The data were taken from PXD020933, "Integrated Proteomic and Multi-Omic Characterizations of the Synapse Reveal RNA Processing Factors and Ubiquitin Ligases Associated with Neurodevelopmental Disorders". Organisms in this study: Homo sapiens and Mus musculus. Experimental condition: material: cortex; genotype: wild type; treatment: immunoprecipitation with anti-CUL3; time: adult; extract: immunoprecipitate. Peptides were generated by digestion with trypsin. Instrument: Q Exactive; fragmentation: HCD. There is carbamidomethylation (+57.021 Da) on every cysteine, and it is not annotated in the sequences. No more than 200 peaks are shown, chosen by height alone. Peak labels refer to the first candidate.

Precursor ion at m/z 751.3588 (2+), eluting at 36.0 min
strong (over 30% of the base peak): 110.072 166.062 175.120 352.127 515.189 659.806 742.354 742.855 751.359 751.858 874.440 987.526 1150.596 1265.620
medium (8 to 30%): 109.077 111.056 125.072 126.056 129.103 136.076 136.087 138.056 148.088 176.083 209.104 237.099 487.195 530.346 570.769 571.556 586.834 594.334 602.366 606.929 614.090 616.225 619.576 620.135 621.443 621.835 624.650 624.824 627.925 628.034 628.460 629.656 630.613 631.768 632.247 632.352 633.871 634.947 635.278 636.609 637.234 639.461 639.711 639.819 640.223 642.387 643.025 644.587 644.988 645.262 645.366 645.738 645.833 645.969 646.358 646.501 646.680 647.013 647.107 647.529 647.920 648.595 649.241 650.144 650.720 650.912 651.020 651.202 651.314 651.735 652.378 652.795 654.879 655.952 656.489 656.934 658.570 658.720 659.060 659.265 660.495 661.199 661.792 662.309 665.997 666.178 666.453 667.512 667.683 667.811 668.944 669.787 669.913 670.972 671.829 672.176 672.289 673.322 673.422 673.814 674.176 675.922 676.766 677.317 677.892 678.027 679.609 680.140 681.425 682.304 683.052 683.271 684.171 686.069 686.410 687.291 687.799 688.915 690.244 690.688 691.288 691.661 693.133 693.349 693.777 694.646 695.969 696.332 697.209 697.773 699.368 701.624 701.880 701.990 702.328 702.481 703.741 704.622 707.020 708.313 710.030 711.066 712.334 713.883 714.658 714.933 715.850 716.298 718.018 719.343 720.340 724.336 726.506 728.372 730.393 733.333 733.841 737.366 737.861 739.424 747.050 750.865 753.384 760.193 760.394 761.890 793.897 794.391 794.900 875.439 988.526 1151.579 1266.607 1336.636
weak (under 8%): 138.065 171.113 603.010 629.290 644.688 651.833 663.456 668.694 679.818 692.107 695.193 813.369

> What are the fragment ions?
y1 at 175.120, y4 at 530.346, y5 at 645.366, y6 at 760.394, y7 at 874.440, y8 at 987.526, y9 at 1150.596, y10 at 1265.620, y11 at 1336.636, b1 at 166.062, b2 at 237.099, b3 at 352.127, b4 at 515.189, a1 at 138.065, a2 at 209.104, a4 at 487.195, p-H2O²⁺ at 742.354, p²⁺ at 751.359, H immonium at 110.072, Y immonium at 136.076, p-H2O²⁺+i at 742.855, p²⁺+i at 751.858, y7+i at 875.439, y8+i at 988.526

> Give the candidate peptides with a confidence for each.
#1 [+27.9949]-HADYLNDDQKVR, 0.90

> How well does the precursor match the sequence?
The calculated value is m/z 751.3551, and the resulting error is +4.9 ppm.

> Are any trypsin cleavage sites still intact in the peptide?
missed=1; after K10.

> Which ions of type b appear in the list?
b1, b2, b3 and b4.